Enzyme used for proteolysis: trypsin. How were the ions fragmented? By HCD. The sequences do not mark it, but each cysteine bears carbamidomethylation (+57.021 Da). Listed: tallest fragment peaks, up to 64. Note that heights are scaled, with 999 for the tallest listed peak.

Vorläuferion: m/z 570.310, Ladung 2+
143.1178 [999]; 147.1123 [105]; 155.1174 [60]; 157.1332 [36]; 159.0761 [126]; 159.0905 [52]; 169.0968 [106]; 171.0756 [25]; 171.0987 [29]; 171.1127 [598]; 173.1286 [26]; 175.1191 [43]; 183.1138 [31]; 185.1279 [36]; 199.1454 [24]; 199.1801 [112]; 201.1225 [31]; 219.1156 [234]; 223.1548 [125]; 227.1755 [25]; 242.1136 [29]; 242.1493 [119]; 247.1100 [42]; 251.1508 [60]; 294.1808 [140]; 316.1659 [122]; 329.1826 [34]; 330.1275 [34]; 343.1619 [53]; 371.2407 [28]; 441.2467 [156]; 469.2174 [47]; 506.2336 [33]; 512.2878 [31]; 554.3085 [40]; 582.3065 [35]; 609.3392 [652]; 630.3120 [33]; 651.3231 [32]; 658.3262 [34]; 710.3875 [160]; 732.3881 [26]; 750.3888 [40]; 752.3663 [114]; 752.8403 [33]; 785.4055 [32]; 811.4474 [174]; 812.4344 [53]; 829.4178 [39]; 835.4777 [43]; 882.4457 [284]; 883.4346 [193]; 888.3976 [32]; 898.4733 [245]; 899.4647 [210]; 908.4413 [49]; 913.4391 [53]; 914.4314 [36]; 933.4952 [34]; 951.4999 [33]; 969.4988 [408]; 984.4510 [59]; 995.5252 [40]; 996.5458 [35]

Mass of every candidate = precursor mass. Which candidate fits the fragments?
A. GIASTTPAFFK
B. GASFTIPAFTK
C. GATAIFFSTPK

A. Matching b and y ions: 12 for A, 1 for B and 1 for C.

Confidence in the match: 0.99
Annotated peaks:
147.1123  y1
294.1808  y2
441.2467  y3
512.2878  y4
609.3392  y5
710.3875  y6
811.4474  y7
898.4733  y8
969.4988  y9
171.1127  b2
242.1493  b3
329.1826  b4
951.4999  y9-H2O
143.1178  a2
157.1332  int(IA-CO)
159.0761  int(AS)
169.0968  int(PA)
185.1279  int(IA)
316.1659  int(PAF)